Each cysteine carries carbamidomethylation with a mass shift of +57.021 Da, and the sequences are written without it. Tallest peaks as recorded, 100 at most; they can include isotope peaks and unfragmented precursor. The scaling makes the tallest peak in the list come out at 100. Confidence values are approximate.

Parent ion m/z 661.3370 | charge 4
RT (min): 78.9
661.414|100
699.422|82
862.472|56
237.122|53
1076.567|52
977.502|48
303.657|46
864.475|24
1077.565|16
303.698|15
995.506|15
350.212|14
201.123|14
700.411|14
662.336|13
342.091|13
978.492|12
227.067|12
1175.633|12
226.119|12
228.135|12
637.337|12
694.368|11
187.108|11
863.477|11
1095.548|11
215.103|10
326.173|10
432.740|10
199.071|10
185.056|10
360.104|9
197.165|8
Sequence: EDDLPRPSAQGLGMVVDYPEGLRK
Est. probability: 90%
Formula: C114H184N32O38S
Precursor error: +0.7 ppm
Share of listed intensity explained: 50%
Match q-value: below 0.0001
Organism: Streptococcus mutans
Measured neutral mass: 2641.319 Da
Order taken from the database: E1-D3, L4-M14, P19-K24
Explained peaks: 187.108 is VD-CO internal; 215.103 is VD internal; 227.067 is b2-H2O; 228.135 is GLG internal; 326.173 is DLP internal; 342.091 is b3-H2O; 350.212 is y6++; 360.104 is b3; 637.337 is PRPSAQ internal; 699.422 is y6; 862.472 is y7; 863.477 is y7 isotope; 977.502 is y8; 1076.567 is y9; 1077.565 is y9 isotope; 1175.633 is y10

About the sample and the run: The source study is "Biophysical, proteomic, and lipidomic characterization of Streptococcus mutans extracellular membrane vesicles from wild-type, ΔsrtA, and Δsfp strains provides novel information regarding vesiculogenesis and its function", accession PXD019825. The sample derives from Streptococcus mutans serotype C. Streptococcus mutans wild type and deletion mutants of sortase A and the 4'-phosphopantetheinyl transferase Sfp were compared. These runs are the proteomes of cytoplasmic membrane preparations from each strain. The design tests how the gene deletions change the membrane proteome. Enzymatic digestion was performed using trypsin. What were the spectra measured on? Q Exactive HF.